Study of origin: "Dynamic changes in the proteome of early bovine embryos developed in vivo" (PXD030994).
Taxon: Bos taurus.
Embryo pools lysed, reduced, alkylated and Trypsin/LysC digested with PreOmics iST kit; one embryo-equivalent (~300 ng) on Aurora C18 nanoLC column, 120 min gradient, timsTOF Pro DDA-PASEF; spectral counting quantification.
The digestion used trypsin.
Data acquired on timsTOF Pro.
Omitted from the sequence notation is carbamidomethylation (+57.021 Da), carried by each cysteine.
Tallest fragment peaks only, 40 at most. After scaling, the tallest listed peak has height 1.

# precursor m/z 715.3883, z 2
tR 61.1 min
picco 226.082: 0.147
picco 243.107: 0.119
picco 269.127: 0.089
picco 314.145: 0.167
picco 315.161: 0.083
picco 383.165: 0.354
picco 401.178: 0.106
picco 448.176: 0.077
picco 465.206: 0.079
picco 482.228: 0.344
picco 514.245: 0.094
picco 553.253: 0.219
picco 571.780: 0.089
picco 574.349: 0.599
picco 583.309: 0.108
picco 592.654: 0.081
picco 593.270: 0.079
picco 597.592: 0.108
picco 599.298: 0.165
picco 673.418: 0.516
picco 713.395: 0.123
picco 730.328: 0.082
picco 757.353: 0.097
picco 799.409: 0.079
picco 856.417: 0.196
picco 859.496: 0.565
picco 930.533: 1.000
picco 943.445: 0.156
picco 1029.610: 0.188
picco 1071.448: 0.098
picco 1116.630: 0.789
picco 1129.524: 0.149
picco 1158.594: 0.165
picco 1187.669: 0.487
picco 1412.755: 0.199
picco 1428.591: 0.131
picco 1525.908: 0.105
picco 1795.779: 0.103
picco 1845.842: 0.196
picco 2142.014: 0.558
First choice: NQASVAWVGSVAIK (confident)
Mods: none | Chemical formula: C64H104N18O19 | Calculated monoisotopic mass: 1428.7725 Da | Error: -7.3 ppm | Intensity explained: 63% | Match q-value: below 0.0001 | Species: Bos taurus | Measured neutral mass: 1428.762 Da | Residues the ladder does not order: N1-Q2, G9-K14
Peak assignments: 226.082 [b(2)-NH3], 243.107 [b(2)], 314.145 [b(3)], 315.161 [int(GSVA)], 383.165 [b(4)-H2O], 401.178 [b(4)], 482.228 [b(5)-H2O], 574.349 [y(6)], 673.418 [y(7)], 757.353 [b(7)], 856.417 [b(8)], 859.496 [y(8)], 930.533 [y(9)], 1029.610 [y(10)], 1116.630 [y(11)], 1187.669 [y(12)]